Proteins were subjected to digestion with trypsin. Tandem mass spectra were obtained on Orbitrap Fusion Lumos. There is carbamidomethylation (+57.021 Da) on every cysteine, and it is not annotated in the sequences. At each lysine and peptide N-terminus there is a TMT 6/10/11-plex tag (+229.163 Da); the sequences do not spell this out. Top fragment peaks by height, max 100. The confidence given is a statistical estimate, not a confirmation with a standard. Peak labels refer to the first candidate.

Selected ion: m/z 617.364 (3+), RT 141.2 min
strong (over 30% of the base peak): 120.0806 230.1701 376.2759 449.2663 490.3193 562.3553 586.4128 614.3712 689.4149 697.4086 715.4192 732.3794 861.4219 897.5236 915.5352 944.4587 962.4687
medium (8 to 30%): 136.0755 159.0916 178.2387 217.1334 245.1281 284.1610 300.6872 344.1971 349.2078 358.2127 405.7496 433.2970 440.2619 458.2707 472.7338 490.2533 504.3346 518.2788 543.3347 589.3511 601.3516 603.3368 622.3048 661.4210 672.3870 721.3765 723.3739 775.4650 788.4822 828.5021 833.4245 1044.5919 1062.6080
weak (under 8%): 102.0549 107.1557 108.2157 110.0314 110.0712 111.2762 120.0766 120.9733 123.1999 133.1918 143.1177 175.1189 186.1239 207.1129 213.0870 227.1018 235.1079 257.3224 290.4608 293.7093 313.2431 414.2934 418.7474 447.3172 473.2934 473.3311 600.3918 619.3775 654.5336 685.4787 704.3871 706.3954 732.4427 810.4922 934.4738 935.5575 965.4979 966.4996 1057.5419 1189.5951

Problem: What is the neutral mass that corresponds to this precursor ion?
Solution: From (m/z − 1.00728) × 3 we get 1849.070 Da.

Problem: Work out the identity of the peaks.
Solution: y1 (376.2759); y2 (490.3193); y4 (689.4149); y5 (788.4822); y6 (935.5575); b2 (414.2934); b3 (543.3347); b4 (614.3712); b5 (715.4192); b6 (828.5021); b7 (915.5352); b8 (1062.6080); y2-NH3 (473.2934); y3-NH3 (601.3516); y4-NH3 (672.3870); b5-H2O (697.4086); b6-H2O (810.4922); b7-H2O (897.5236); b8-H2O (1044.5919); internal SF-CO (207.1129); internal SF (235.1079); imm(E) (102.0549); imm(F) (120.0806); whole tag (230.1701)

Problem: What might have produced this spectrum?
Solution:
#1 ALEATLSFVAQNK: 99%
Looks chimeric with: MELEETINVWK (3+, m/z 617.34): b2 (490.2533); y2 (562.3553); b3 (603.3368); y3 (661.4210); b4 (732.3794); y4 (775.4650); b5 (861.4219); b6 (962.4687); b8 (1189.5951)